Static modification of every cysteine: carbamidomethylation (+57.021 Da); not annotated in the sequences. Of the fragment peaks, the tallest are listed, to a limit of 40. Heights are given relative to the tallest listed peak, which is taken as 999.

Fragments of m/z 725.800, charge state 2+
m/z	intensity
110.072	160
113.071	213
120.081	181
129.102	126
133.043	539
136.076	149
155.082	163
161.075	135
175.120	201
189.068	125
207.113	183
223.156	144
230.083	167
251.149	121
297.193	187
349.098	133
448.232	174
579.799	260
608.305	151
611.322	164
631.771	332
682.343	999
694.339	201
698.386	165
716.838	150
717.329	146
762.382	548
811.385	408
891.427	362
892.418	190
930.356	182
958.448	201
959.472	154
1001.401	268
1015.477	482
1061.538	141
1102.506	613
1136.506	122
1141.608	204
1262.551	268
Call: GMCSGFEPHSWR
Probability: 90%
Lower-ranked matches: none found
Elemental formula: C62H87N19O18S2
Matched intensity: 50%
Backbone bonds with an ion: 8 of 11
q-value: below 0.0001
Protein: LIM and cysteine-rich domains protein 1 (Lmcd1, Q8VEE1)
Organism: Mus musculus
Measured neutral mass: 1449.585 Da
Order taken from the database: G1-M2, P8-H9, S10-W11
Matched peaks: 682.343 y5+, 1102.506 y9+, 133.043 C(cam) immonium, 1015.477 y8+, 811.385 y6+, 631.771 y10++, 1262.551 y10+, 175.120 y1+, 958.448 y7+, 120.081 F immonium, 448.232 y3+, 110.072 H immonium, 161.075 a2+, 349.098 b3+, 189.068 b2+

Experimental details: Taxonomy: Mus musculus. Sample details: material: primary myoblasts; genotype: floxed control (Tnf flox); time: 2 days differentiation; extract: nuclear protein fraction. Proteins were proteolysed with trypsin. Spectra were recorded on Orbitrap Exploris 480 using HCD fragmentation.